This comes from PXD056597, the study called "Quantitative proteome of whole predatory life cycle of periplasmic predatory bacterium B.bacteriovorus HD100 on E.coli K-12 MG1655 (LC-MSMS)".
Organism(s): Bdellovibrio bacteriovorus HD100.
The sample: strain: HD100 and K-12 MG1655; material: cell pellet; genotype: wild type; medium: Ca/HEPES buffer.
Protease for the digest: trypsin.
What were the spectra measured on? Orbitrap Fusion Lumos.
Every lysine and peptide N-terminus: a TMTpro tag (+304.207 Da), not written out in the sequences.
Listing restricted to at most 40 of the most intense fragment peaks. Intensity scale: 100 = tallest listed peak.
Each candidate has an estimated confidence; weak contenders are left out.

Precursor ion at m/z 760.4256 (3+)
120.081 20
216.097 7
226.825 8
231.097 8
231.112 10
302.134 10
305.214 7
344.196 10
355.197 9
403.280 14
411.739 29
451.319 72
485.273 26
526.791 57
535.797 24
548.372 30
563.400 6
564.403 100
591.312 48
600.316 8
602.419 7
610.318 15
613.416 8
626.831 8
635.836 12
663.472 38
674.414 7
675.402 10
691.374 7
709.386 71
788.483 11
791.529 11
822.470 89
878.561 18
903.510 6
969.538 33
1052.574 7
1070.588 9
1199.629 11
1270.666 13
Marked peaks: {"451.319": "y1 +K", "564.403": "y2 +L", "663.472": "y3 +V", "791.529": "y4 +Q", "878.561": "y5 +S", "610.318": "b3 +MSS", "709.386": "b4 +V", "822.470": "b5 +L", "969.538": "b6 +F", "1070.588": "b7 +T", "1199.629": "b8 +E", "1270.666": "b9 +A", "691.374": "b4-H2O", "1052.574": "b7-H2O", "216.097": "int SQ", "231.097": "int TE", "302.134": "int TEA", "120.081": "F immonium", "305.214": "tag ion"}
Candidate peptides:
* MSSVLFTEAMSQVLK: 99%
Modifications: only the fixed ones
Molecular formula: C89[13C]14H173N19[15N]4O29S2
Calculated monoisotopic mass: 2278.2562 Da
Precursor error: -0.5 ppm
Cleavages seen: 12 of 14
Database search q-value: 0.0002
From protein: Aspartokinase (lysC, Q6MRF3)
Protein positions: 125-139
Protein's organism: Bdellovibrio bacteriovorus
Neutral mass: 2278.255 Da